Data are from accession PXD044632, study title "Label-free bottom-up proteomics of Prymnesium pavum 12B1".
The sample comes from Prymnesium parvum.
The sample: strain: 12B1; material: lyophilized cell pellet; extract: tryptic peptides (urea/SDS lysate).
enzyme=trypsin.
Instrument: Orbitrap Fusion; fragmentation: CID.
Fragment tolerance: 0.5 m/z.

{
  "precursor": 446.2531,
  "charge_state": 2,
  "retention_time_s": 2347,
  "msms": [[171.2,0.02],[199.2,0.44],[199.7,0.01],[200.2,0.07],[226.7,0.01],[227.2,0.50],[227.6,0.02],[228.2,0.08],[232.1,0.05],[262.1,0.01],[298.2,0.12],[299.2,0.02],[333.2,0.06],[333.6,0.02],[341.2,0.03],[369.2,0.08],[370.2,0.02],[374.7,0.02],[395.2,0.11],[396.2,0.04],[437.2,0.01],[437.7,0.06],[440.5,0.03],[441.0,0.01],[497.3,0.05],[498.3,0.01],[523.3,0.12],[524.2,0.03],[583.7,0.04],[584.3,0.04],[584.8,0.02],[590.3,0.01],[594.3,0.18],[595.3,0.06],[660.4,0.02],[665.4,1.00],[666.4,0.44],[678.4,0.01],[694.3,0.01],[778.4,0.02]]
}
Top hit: LLAAQYGR
Conf.: very high, 99%
Mods: none | Calculated monoisotopic mass: 890.4974 Da | Precursor error: -6.4 ppm | Explained intensity: 86% | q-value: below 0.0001 | From protein: Acetyltransferase component of pyruvate dehydrogenase complex (AB1Y20_005809, A0AB34J0U7)
Fragment annotation:
- 199.2: a2
- 227.2: b2
- 232.1: y2
- 298.2: b3
- 333.2: y6++
- 341.2: a4
- 369.2: b4
- 370.2: b4 M+1
- 395.2: y3
- 396.2: y3 M+1
- 497.3: b5
- 498.3: b5 M+1
- 523.3: y4
- 524.2: y4 M+1
- 594.3: y5
- 595.3: y5 M+1
- 660.4: b6
- 665.4: y6
- 666.4: y6 M+1